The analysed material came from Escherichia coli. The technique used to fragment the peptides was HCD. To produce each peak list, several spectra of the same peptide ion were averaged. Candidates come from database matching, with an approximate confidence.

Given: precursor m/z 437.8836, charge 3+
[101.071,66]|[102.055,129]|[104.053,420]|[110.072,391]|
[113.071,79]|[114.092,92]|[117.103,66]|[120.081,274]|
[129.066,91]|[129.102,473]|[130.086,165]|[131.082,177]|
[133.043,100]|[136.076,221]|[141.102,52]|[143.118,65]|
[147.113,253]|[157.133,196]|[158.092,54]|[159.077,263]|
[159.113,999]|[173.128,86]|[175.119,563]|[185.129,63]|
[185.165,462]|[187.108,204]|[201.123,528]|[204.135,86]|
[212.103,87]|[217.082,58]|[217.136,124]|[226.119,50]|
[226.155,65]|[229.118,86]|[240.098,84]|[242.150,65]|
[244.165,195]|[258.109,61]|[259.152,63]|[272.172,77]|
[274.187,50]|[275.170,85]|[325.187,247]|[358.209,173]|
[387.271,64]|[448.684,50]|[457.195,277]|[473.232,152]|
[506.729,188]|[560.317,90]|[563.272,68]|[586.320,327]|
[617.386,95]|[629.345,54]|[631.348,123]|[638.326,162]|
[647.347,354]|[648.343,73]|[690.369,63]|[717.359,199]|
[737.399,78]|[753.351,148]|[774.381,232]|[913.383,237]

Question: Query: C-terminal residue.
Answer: Arginine (R)

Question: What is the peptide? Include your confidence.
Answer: SVIVC(cam)N(deam)GYKDR, very strong, 99%

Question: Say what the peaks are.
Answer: [(133.043, "immonium C(cam)"), (136.076, "immonium Y"), (158.092, "y1-NH3"), (159.113, "a2"), (175.119, "y1"), (187.108, "b2"), (448.684, "y7-NH3^2"), (457.195, "y7^2"), (506.729, "y8^2"), (563.272, "y9^2"), (638.326, "y5"), (753.351, "y6"), (913.383, "y7")]

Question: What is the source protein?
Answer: Biosynthetic arginine decarboxylase (speA, P21170), residues 167 to 177.

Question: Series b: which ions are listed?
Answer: b2.

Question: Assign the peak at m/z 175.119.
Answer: Ion y1 is the peak at m/z 175.119: the last residue (R), charge 1+.